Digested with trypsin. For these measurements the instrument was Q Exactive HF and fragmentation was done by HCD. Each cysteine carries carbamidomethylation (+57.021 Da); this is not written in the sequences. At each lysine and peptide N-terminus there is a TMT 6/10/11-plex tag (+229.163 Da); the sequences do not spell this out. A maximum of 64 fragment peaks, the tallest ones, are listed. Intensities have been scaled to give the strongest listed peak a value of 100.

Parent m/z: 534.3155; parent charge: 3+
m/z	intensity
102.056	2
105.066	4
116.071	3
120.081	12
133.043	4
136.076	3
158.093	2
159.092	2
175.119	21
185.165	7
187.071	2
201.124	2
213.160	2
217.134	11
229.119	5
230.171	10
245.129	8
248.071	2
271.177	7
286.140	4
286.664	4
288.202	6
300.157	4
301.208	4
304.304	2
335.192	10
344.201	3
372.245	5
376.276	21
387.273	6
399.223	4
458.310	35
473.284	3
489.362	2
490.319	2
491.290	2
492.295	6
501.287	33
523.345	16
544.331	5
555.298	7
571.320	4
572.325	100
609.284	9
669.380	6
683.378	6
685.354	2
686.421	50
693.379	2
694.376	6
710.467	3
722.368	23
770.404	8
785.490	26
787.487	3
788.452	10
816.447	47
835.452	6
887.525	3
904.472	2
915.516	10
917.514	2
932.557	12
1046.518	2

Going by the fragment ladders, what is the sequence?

The neutral mass of the precursor (m/z 534.3155, 3+) is 1599.925 Da.

In the y series, reading runs from the C-terminus and begins at water plus a proton (19.018):
y1 175.119: +156.101 = R
y2 288.202: +113.083 = L/I
y3 387.273: +99.071 = V
y4 458.310: +71.037 = A
y6 686.421: +228.111 = a gap consistent with D + L/I, or E + V, or M + P
y7 785.490: +99.069 = V
y8 932.557: +147.067 = F
Step from the last y ion to MH+: 668.37 = unidentified residues

b fragments, read from the N-terminus, starting with one proton (1.007):
b1 301.208: +300.201 = A with the terminal +229.16
b2 372.245: +71.037 = A
b3 501.287: +129.042 = E
b4 572.325: +71.038 = A
b5 669.380: +97.055 = P
b6 816.447: +147.067 = F
b7 915.516: +99.069 = V

These singly charged ions give only part of the sequence: AAEAPFV{228.111}AVLR. Each L may be isoleucine.

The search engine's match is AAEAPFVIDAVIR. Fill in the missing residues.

Gap 228.111 -> ID (228.111)
Calculated mass 1599.919 Da; observed 1599.925 Da.

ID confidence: 0.99
Explained peaks: 102.056 imm(E); 120.081 imm(F); 158.093 y1-NH3; 175.119 y1; 185.165 VI-CO internal; 187.071 DA internal; 201.124 ID-CO internal; 213.160 VI internal; 217.134 PF-CO internal; 229.119 ID internal; 230.171 intact tag; 245.129 PF internal; 271.177 y2-NH3; 286.140 DAV internal; 288.202 y2; 300.157 IDA internal; 301.208 b1; 372.245 b2; 387.273 y3; 399.223 VIDA internal; 458.310 y4; 501.287 b3; 544.331 a4; 572.325 b4; 669.380 b5; 686.421 y6; 785.490 y7; 788.452 a6; 816.447 b6; 887.525 a7; 915.516 b7; 932.557 y8